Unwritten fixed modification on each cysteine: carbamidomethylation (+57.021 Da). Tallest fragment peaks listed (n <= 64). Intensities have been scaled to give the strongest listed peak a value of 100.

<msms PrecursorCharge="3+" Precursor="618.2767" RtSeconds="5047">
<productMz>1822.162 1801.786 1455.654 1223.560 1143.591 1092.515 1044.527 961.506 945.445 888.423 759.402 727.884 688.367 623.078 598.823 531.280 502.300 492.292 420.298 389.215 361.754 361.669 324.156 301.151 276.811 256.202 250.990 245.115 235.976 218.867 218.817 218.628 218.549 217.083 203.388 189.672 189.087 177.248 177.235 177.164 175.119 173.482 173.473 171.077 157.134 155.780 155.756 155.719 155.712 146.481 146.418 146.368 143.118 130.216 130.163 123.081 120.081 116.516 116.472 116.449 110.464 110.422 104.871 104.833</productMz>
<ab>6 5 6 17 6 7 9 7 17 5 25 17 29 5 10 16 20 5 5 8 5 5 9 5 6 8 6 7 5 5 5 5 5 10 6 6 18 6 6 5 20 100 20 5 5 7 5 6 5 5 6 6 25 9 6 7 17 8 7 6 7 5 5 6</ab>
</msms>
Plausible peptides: {"SEGADAVMFGGYHPEASK": "fairly high, 90%"}
Modifications: none; Elemental formula: C80H117N21O28S; Monoisotopic mass: 1851.8098 Da; Bond coverage: 6 of 17
Peaks accounted for: immonium F 120.08, a2 189.09, b2 217.08, y5 531.28, y8 888.42, y9 945.45, y10 1092.52, y11 1223.56
Probable second peptide in the scan: IALEQTPPELAADIVDR (3+), giving y1 175.12, y3 389.22, y4 502.30, y6 688.37, y7 759.40

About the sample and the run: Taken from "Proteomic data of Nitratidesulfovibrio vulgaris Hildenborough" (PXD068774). Derived from Nitratidesulfovibrio vulgaris str. Hildenborough. Recorded for this sample: strain: Hildenborough DSM 644; material: whole cell pellet; treatment: no sulfamethoxazole; dose: 0 µM; medium: hydrogen, acetate, sulfate; time: day 31, late stationary phase; extract: tryptic digest of crude extract. Digestion: trypsin. For these measurements the instrument was Orbitrap Fusion and fragmentation was done by HCD.